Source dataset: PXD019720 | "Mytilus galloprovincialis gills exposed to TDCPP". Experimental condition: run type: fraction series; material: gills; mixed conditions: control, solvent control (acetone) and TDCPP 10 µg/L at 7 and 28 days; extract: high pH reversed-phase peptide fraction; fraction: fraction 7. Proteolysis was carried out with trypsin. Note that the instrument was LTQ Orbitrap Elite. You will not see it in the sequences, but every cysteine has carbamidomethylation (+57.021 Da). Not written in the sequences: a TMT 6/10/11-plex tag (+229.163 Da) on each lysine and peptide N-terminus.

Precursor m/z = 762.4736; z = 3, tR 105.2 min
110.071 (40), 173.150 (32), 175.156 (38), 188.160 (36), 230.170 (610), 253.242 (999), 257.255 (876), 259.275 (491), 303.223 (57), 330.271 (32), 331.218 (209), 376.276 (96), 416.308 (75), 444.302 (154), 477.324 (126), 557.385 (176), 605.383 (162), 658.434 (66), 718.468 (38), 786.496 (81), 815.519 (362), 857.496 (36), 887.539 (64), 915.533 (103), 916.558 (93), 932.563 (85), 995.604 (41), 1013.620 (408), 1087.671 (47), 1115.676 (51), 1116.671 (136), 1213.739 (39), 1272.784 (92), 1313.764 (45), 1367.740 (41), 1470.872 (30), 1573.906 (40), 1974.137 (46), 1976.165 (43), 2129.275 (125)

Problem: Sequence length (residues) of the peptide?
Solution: A total of 14 residues.

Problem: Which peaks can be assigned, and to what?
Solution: 376.276 [y1 +K]; 477.324 [y2 +T]; 605.383 [y3 +Q]; 718.468 [y4 +I]; 815.519 [y5 +P]; 916.558 [y6 +T]; 1013.620 [y7 +P]; 331.218 [b1 +T]; 444.302 [b2 +I]; 557.385 [b3 +I]; 658.434 [b4 +T]; 786.496 [b5 +Q]; 915.533 [b6 +E]; 1272.784 [b7 +K]; 995.604 [y7-H2O]; 303.223 [a1]; 416.308 [a2]; 887.539 [a6]; 230.170 [tag ion]

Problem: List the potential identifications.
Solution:
1. TIITQEKPTPIQTK	99%

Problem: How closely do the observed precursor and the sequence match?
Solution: Since the calculated m/z is 762.4731, the error works out to +0.7 ppm.

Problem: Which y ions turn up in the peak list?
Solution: y1, y2, y3, y4, y5, y6 and y7.

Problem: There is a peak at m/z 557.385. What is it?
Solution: The peak at m/z 557.385 is b3: the first 3 residues (TII), charge 1+.